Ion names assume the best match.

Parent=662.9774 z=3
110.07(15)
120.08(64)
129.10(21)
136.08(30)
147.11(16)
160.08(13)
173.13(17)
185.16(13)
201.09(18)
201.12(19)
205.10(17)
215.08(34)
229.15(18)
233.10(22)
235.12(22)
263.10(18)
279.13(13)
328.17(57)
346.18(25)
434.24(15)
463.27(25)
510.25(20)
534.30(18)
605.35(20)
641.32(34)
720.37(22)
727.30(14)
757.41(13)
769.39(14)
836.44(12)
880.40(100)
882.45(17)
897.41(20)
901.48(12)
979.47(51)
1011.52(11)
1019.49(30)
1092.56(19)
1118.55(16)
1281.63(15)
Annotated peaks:
mz,ion
434.24,y4
1019.49,y9
510.25,y9²⁺
1118.55,y10
1281.63,y11
641.32,y11²⁺
263.10,b2
110.07,immonium H
120.08,immonium F
136.08,immonium Y
Sequence: FDTENVYVSDFHVSATR [90%]
Modifications: none
Monoisotopic mass: 1985.9119 Da
Precursor mass error: -0.8 ppm
Share of listed intensity explained: 27%
Observed mass: 1985.910 Da

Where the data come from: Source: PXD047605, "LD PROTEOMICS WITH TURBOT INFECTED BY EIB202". Sampled organism(s): Scophthalmus maximus. Liver homogenised in sucrose buffer, lipid droplets purified by ultracentrifugation and washing, proteins extracted; 4D label-free LC-MS/MS on Q Exactive HF. Conditions of this sample: material: liver lipid droplets; time: 48 hours post-injection; treatment: PBS injection (control). Protease: trypsin. Recorded with HCD fragmentation (instrument: Q Exactive HF).